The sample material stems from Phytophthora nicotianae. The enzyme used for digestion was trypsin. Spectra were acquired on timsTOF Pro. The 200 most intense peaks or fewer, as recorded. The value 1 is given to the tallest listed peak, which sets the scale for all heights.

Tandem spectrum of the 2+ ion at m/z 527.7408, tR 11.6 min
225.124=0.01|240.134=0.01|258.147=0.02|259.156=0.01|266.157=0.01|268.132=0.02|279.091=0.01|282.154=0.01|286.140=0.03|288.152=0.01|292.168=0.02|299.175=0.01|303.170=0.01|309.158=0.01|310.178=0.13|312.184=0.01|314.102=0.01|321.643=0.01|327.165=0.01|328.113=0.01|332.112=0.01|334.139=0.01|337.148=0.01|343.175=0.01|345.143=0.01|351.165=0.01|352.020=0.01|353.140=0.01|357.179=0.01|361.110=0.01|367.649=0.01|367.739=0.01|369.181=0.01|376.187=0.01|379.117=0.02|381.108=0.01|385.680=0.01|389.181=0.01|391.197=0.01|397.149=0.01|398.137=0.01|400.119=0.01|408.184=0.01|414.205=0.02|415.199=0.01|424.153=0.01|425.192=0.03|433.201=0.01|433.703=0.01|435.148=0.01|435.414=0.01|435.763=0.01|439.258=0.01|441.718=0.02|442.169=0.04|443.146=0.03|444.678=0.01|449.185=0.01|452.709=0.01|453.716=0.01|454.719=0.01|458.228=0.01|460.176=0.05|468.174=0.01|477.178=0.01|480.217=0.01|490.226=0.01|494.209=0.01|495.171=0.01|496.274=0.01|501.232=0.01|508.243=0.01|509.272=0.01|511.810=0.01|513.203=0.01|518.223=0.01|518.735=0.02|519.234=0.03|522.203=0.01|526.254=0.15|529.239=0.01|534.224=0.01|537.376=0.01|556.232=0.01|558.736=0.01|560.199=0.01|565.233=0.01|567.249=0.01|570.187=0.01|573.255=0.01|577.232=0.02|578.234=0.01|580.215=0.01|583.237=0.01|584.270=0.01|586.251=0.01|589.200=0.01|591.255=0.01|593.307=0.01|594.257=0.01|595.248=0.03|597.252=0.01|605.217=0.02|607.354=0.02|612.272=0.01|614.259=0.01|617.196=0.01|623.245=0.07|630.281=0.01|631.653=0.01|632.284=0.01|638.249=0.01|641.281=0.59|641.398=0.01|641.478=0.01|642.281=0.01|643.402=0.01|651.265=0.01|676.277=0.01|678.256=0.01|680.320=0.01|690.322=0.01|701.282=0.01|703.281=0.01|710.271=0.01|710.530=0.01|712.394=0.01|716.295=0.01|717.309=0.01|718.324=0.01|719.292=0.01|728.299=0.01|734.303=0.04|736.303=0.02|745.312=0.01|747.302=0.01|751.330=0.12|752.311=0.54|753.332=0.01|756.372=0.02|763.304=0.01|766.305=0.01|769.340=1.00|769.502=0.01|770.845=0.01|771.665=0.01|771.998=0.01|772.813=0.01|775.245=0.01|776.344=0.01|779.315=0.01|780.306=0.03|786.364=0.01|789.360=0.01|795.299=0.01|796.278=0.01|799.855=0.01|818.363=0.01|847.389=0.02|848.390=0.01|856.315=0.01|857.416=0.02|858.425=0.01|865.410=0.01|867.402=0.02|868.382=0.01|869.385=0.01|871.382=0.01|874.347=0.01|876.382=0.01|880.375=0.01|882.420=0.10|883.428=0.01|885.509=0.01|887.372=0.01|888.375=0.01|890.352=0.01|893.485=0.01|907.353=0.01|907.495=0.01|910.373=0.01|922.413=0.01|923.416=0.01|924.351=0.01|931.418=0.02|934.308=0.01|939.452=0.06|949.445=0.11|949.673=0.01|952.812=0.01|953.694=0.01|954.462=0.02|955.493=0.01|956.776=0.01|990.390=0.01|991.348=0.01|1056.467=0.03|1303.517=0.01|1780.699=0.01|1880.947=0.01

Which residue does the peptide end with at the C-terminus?
K, lysine.

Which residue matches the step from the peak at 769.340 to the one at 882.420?
They sit 113.080 apart, and that matches leucine or isoleucine (L/I) (residue mass 113.084).

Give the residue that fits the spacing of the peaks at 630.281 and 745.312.
Gap 115.031: aspartate (D), residue mass 115.027.

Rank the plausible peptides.
DGLQDTDYK
Match confidence: very high, 99%

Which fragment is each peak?
258.147 (a3) | 268.132 (b3-18) | 286.140 (b3) | 292.168 (y2-18) | 299.175 (internal-GLQ) | 310.178 (y2) | 314.102 (internal-DTD-18) | 332.112 (internal-DTD) | 345.143 (internal-QDT) | 357.179 (internal-LQD) | 408.184 (y3-17) | 414.205 (b4) | 433.201 (y7-17^2) | 441.718 (y7^2) | 458.228 (internal-LQDT) | 508.243 (y4-18) | 518.735 (parent-18^2) | 519.234 (parent-17^2) | 612.272 (b6-18) | 630.281 (b6) | 641.281 (y5) | 642.281 (y5 13C) | 717.309 (a7) | 745.312 (b7) | 751.330 (y6-18) | 752.311 (y6-17) | 769.340 (y6) | 865.410 (y7-17) | 882.420 (y7) | 883.428 (y7 13C) | 890.352 (b8-18) | 922.413 (y8-17) | 923.416 (y8-17 13C) | 939.452 (y8)

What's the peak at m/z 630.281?
Assignment for m/z 630.281: b6, i.e. the first 6 residues (DGLQDT), charge 1+.

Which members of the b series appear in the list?
b3, b4, b6 and b7.